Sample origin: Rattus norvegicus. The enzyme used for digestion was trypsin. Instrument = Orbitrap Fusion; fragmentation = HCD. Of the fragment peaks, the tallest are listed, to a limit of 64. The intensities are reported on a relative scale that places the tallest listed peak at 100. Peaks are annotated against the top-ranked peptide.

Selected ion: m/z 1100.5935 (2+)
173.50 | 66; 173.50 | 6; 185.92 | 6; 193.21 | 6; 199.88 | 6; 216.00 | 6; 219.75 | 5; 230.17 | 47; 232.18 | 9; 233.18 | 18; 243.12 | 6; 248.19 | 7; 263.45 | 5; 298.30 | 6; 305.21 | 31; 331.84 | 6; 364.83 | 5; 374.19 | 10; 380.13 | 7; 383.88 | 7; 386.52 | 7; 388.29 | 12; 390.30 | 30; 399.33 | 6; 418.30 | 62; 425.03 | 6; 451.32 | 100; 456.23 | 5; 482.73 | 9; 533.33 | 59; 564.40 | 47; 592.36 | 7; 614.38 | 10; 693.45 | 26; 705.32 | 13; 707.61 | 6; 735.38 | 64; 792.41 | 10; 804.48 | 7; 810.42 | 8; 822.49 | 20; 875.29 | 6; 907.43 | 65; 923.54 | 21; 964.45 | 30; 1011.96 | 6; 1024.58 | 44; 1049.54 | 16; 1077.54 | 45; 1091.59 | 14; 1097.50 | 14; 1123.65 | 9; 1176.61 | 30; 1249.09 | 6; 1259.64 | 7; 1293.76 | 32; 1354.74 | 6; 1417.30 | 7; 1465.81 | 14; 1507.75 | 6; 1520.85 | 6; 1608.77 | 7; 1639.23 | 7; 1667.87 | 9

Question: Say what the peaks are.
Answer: [(451.32, "y1+"), (907.43, "b6+"), (735.38, "b4+"), (418.30, "b1+"), (533.33, "b2+"), (564.40, "y2+"), (1077.54, "b8+"), (1024.58, "y6+"), (1293.76, "y9+"), (305.21, "cleaved tag"), (1176.61, "b9+"), (964.45, "b7+"), (390.30, "a1+"), (693.45, "y3+"), (923.54, "y5+"), (822.49, "y4+"), (1049.54, "a8+"), (1465.81, "y11+"), (1091.59, "precursor-H2O++"), (792.41, "b5+"), (1123.65, "y7+"), (1667.87, "y13+"), (804.48, "y4-H2O+"), (592.36, "a3+"), (1259.64, "b10-H2O+"), (1507.75, "b12+")]

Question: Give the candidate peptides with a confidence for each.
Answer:
* (tmtpro)-IDSDGDGLVTTEELK(tmtpro) (prob. 0.99)

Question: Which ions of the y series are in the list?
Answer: y1, y2, y3, y4, y5, y6, y7, y9, y11 and y13.